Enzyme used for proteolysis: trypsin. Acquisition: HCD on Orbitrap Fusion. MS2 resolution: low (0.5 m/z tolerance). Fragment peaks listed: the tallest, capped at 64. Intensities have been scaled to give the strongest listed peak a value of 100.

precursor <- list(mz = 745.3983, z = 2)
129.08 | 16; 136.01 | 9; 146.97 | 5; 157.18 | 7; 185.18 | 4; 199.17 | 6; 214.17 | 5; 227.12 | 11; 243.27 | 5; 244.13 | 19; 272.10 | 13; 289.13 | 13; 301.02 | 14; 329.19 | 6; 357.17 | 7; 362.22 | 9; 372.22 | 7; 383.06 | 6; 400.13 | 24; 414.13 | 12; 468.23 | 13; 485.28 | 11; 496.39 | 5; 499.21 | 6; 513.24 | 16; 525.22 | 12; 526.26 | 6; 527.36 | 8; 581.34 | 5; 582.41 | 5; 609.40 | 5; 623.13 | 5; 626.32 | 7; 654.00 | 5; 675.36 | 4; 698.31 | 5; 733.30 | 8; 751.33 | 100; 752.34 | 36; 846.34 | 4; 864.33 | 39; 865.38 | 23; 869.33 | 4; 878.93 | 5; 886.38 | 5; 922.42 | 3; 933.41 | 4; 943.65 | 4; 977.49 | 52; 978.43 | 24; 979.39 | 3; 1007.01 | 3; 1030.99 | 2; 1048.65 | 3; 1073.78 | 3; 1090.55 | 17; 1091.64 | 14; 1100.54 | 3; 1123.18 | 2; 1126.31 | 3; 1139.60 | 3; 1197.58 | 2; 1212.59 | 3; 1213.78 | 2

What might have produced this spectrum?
{"VGDQILLPEYGGTK": "99%"}

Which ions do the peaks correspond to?
mz,ion
129.08,a2 or y1-H2O
136.01,imm(Y)
146.97,y1
157.18,b2
244.13,a3
272.10,b3
362.22,y4
372.22,a4
383.06,b4-NH3
400.13,b4
485.28,a5
513.24,b5
525.22,y5
609.40,b6-NH3
626.32,b6
733.30,y7-H2O
751.33,y7
752.34,y7 13C
846.34,y8-H2O
864.33,y8
865.38,y8 13C
977.49,y9
978.43,y9 13C
1090.55,y10
1091.64,y10 13C
1100.54,a10

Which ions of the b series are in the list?
b2, b3, b4, b5 and b6.

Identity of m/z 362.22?
The ion observed at m/z 362.22 is y4. It represents the last 4 residues (GGTK), charge 1+.

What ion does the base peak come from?
The ion observed at m/z 751.33 is y7. It represents the last 7 residues (PEYGGTK), charge 1+.

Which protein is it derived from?
10 kDa heat shock protein, mitochondrial (hspe1.S, A0A974BV63), residues 67 to 80.